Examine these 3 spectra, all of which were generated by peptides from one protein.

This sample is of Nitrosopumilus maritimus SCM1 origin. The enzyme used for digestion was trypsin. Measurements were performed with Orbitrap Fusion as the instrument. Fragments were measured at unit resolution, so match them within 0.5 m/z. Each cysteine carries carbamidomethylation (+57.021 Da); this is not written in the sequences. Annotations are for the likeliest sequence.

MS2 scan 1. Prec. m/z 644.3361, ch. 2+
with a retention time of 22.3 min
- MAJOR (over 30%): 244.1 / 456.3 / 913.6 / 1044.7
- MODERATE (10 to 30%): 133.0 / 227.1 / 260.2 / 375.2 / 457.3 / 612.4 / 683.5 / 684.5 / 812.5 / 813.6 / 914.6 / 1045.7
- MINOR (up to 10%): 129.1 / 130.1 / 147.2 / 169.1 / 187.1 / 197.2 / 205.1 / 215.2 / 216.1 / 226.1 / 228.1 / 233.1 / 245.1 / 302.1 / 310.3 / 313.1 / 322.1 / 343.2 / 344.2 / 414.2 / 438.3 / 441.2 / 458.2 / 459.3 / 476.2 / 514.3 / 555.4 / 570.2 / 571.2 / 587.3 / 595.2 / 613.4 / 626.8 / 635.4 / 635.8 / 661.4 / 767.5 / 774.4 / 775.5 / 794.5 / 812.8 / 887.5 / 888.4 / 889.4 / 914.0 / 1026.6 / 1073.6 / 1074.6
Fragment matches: y1 +K (147.2); y2 +L (260.2); y4 +PV (456.3); y5 +V (555.4); y6 +G (612.4); y7 +A (683.5); y8 +E (812.5); y9 +T (913.6); y10 +M (1044.7); b2 +DQ (244.1); b3 +M (375.2); b4 +T (476.2); y1-H2O (129.1); y4-H2O (438.3); y8-H2O (794.5); y10-H2O (1026.6); b2-H2O (226.1); b2-NH3 (227.1); b5-H2O (587.3); a2 (216.1); precursor-H2O++ (635.4); y6 M+1 (613.4); y7 M+1 (684.5); y10 M+1 (1045.7)
Peptide: DQMTEAGVPVLK
Match confidence: 0.99

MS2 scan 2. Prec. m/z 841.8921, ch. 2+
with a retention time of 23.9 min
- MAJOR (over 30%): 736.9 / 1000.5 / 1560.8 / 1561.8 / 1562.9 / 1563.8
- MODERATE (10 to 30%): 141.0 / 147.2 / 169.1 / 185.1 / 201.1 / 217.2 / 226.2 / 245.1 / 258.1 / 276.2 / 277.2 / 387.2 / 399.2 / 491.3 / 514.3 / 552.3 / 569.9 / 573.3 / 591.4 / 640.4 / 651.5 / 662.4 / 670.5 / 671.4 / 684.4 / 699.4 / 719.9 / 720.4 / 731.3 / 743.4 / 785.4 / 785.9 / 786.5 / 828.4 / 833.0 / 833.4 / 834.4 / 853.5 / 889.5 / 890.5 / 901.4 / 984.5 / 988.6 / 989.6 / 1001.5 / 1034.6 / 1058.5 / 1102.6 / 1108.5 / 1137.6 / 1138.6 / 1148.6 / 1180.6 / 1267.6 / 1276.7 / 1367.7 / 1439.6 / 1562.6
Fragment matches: y1 +K (147.2); y2 +E (276.2); y4 +FE (552.3); y5 +F (699.4); y6 +E (828.4); y8 +TA (1000.5); y9 +H (1137.6); y11 +TE (1367.7); y11++ (684.4); y12++ +A (719.9); y13++ +M (785.4); b2 +IM (245.1); b9 (984.5); y2-H2O (258.1); y3-H2O (387.2); b4-H2O (399.2); a2 (217.2); precursor-H2O++ (833.0); y8 M+1 (1001.5); y9 M+1 (1138.6)
Peptide: IMATEHTAEFFEEK
Match confidence: 0.99

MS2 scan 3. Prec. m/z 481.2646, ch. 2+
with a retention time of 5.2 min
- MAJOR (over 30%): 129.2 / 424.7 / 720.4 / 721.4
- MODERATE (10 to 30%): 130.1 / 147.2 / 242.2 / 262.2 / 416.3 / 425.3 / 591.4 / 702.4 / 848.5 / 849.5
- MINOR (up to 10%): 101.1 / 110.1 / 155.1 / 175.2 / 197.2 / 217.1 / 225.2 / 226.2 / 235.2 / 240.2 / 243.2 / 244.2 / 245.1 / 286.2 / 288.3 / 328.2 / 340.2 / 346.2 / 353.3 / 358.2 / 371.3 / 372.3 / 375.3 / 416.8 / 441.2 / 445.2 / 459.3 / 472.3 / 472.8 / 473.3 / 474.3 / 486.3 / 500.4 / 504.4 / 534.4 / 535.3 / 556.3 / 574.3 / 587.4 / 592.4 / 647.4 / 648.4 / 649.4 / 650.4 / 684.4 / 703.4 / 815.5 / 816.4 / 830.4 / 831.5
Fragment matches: y1 +K (147.2); y2 +D (262.2); y3 +L (375.3); y4 +E (504.4); y5 +S (591.4); y6 +E (720.4); y7 +K (848.5); y7++ (424.7); b2 +IK (242.2); b3 +E (371.3); b5 +SE (587.4); b7 +LD (815.5); y1-H2O (129.2); y2-H2O (244.2); y5-NH3 (574.3); y6-H2O (702.4); b2-NH3 (225.2); precursor-H2O++ (472.3); b3 M+1 (372.3); y5 M+1 (592.4); y6 M+1 (721.4); y7 M+1 (849.5)
Peptide: IKESELDK
Match confidence: 0.99

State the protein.
Carbamoyl phosphate synthase arginine-specific large chain (Nmar_1085, A9A4K3).

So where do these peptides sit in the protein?
DQMTEAGVPVLK (134-145), IKESELDK (474-481), IMATEHTAEFFEEK (969-982).

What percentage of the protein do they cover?
34 of 1080 residues; coverage 3%.